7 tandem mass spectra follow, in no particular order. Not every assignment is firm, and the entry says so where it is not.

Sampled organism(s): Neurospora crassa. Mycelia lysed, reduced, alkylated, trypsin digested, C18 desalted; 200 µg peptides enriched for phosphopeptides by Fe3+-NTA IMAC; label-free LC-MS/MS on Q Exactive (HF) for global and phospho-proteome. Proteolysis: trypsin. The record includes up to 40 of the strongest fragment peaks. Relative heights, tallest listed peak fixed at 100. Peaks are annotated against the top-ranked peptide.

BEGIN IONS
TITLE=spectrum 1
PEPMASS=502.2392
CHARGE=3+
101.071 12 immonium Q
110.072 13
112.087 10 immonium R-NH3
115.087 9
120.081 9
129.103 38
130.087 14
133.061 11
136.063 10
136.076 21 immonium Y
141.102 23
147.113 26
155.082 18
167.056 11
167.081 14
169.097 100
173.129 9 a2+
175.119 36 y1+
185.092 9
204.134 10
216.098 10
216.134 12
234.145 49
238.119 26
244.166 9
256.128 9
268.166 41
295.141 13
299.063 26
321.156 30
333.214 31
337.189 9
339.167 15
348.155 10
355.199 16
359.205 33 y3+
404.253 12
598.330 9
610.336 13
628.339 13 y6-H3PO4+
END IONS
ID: LSQYSTVS[Phospho]SIPSR
Est. probability: 0.50
Other possibilities: LSQYSTVSS[Phospho]IPSR (confidence 0.25); LSQYS[Phospho]TVSSIPSR (confidence 0.05)

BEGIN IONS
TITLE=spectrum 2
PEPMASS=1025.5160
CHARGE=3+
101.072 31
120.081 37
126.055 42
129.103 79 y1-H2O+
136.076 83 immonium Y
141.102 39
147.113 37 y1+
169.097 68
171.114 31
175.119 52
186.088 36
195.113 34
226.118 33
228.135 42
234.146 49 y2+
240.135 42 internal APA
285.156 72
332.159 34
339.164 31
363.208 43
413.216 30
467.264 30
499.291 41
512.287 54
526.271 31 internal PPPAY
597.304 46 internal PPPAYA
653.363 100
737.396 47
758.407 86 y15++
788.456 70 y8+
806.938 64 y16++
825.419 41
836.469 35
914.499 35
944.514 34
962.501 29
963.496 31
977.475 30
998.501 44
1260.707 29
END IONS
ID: KS[Phospho]PAPPPAYAPAYAPPPAYEAVPTSAVVSK
Est. probability: 0.30
Other possibilities: KSPAPPPAYAPAY[Phospho]APPPAYEAVPTSAVVSK (confidence 0.25); KSPAPPPAY[Phospho]APAYAPPPAYEAVPTSAVVSK (confidence 0.05)

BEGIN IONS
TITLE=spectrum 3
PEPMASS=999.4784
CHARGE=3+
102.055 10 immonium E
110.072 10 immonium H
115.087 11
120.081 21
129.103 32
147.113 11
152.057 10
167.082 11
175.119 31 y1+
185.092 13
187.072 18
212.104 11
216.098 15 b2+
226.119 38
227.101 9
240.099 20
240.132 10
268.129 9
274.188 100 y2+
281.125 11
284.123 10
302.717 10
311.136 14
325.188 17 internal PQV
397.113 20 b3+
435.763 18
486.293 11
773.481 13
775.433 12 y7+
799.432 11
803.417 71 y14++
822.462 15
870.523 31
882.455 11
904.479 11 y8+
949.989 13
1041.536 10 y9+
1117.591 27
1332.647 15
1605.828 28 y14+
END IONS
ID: NTT[Phospho]PSAGSPQVASLPPIEQHETATLDVR
Est. probability: 0.65
Other possibilities: NTTPSAGS[Phospho]PQVASLPPIEQHETATLDVR (confidence 0.15); NTTPS[Phospho]AGSPQVASLPPIEQHETATLDVR (confidence 0.05)

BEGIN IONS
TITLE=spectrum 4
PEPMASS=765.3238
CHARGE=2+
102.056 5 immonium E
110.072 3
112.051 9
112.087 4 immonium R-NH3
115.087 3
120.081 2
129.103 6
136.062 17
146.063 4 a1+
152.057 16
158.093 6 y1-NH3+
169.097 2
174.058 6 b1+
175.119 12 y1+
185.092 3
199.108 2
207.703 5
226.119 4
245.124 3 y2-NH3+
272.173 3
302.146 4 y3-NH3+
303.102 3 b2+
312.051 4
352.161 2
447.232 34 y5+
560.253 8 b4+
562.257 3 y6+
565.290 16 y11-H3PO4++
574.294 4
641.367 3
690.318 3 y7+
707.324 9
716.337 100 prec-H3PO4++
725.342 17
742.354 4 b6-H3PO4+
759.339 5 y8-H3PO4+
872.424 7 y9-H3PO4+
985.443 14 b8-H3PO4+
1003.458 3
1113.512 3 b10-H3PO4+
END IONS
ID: [Acetyl]-METRIS[Phospho]QDGAGSR
Est. probability: 0.99
Other possibilities: -

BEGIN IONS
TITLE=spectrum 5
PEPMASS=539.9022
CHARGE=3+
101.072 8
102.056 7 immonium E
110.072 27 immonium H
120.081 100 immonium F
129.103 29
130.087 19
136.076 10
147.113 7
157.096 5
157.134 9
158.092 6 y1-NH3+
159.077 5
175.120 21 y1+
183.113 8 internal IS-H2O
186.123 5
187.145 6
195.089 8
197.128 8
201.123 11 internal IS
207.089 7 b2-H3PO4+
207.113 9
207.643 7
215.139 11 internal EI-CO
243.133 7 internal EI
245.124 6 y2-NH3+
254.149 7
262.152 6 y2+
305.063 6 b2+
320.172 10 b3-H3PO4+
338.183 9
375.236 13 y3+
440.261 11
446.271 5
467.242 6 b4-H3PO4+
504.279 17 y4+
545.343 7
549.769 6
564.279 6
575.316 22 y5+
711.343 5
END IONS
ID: S[Phospho]HIFEDSFAEISR
Est. probability: 0.85
Other possibilities: SHIFEDS[Phospho]FAEISR (confidence 0.10)

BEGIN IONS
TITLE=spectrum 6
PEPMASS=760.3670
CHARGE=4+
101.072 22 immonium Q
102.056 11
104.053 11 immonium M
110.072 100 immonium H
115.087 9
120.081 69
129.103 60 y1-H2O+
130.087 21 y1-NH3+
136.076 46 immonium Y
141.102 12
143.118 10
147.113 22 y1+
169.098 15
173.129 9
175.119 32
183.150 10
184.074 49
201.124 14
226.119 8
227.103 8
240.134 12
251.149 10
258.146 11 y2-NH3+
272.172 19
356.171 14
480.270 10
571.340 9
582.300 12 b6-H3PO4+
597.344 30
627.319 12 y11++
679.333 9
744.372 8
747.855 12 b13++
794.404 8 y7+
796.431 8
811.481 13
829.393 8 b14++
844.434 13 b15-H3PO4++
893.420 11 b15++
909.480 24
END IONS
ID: STAPRS[Phospho]PLRDGYLYQPPQHTVTSMQK
Est. probability: 0.30
Other possibilities: S[Phospho]TAPRSPLRDGYLYQPPQHTVTSMQK (confidence 0.20); ST[Phospho]APRSPLRDGYLYQPPQHTVTSMQK (confidence 0.10)

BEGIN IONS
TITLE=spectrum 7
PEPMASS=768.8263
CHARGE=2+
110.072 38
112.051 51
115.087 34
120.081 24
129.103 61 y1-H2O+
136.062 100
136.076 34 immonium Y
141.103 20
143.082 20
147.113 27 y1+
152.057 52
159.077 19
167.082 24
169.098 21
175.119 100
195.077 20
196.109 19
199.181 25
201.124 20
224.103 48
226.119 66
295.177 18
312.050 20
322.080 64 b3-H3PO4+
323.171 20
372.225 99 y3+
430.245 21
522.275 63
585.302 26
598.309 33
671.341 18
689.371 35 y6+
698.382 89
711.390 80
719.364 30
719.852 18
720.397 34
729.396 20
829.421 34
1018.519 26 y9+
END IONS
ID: S[Phospho]AT[Phospho]VSELGPYPQK
Est. probability: 0.85
Other possibilities: -